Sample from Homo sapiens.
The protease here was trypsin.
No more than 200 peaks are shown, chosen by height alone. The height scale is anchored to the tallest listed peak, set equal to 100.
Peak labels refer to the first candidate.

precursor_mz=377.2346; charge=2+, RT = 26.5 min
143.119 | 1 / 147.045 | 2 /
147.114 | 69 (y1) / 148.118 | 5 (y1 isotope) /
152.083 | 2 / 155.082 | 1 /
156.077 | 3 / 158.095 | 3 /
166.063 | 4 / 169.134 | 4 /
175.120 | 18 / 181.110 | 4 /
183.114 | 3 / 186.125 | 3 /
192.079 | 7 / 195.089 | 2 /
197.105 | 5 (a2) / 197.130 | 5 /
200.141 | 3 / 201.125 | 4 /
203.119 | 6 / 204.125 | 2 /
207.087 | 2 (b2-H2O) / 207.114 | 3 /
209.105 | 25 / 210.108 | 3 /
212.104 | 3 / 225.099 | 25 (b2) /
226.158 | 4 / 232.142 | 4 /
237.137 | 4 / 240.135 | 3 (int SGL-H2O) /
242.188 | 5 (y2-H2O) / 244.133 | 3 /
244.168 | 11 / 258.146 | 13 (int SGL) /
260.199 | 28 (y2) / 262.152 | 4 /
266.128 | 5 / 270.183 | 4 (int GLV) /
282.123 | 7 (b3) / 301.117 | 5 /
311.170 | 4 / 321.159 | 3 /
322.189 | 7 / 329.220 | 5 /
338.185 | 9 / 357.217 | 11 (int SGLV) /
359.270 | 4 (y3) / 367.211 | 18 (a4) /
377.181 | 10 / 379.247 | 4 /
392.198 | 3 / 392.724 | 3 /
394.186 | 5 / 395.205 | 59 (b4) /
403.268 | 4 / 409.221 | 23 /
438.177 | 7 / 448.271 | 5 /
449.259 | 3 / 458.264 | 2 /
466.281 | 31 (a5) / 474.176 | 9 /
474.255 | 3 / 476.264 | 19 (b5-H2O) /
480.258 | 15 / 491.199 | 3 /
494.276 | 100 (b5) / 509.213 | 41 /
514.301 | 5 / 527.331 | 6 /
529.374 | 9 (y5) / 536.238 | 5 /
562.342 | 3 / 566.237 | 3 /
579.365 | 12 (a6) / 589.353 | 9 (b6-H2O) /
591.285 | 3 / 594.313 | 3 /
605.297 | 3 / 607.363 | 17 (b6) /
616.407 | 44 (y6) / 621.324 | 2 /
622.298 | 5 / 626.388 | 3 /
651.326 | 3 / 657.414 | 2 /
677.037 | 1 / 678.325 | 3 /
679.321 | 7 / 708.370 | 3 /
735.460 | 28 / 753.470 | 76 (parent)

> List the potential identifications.
HSGLVLK
Certainty: very strong, 99%
Competing matches: none close

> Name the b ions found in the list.
b2, b3, b4, b5 and b6.

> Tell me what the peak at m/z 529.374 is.
You are looking at y5 at m/z 529.374, which corresponds to the last 5 residues (GLVLK), charge 1+.